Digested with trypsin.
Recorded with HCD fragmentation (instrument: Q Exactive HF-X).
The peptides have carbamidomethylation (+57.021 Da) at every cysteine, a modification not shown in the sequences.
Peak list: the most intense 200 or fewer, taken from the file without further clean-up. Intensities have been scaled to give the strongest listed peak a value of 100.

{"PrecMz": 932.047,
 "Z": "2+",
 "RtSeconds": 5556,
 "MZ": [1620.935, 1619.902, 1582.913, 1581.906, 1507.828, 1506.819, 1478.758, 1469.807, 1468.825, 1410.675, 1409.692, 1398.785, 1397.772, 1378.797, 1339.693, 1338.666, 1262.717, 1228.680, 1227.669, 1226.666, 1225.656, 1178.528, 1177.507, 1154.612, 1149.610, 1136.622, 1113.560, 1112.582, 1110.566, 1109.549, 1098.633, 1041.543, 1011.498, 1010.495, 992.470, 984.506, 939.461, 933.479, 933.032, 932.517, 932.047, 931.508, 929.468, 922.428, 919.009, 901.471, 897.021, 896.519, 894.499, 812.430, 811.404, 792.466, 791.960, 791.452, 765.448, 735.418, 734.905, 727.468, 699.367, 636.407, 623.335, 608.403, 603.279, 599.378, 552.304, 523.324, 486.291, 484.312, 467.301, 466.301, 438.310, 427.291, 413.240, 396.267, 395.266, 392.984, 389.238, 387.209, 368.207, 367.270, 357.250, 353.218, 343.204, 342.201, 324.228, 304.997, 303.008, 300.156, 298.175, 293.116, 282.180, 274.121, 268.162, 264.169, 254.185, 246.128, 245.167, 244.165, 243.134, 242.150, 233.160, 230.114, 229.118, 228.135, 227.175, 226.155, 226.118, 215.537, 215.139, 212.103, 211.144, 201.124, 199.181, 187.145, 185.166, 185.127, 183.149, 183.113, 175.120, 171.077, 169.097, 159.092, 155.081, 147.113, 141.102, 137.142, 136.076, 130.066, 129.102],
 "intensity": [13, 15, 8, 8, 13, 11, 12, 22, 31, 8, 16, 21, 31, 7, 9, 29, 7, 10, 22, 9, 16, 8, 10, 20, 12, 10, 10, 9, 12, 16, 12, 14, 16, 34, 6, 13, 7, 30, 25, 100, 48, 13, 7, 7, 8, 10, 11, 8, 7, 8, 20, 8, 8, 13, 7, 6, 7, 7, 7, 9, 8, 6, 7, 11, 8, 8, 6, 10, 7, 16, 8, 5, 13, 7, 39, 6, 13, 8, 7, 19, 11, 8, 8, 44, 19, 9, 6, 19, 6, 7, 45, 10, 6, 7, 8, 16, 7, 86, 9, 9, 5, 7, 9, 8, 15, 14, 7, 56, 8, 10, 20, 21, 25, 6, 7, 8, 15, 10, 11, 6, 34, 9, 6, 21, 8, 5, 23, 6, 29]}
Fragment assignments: y1-H2O 129.102, a2 141.102, y1 147.113, b2 169.097, y2-H2O 226.155, internal-LAG 242.150, y2 244.165, y2 isotope 245.167, a3 254.185, b3-H2O 264.169, b3 282.180, internal-GLE 300.156, internal-PLL 324.228, y3 357.250, a4 367.270, b4 395.266, b4 isotope 396.267, b5 466.301, b5 isotope 467.301, internal-ELKL 484.312, y4 486.291, b6 523.324, y5 599.378, b7 636.407, y6 727.468, y13++ 734.905, b8 765.448, y14++ 791.452, y14++ isotope 791.960, y14++ 2nd isotope 792.466, b9 894.499, y16++ 896.519, y16++ isotope 897.021, p++ 932.047, y9 1098.633, b11 1136.622, y10 1227.669, y10 isotope 1228.680, y12 1397.772, y12 isotope 1398.785, y13 1468.825, b14 1506.819, b14 isotope 1507.828, y14 1581.906, y14 isotope 1582.913, b15 1619.902
Ranked matches:
- APLLAGLEEELKLEIPK: 0.99
Modified residues: none
Elemental formula: C86H147N19O26
Calculated mass: 1862.0765 Da
Intensity explained: 41%
Cleavages seen: 15 of 16
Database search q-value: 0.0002
Measured neutral mass: 1862.079 Da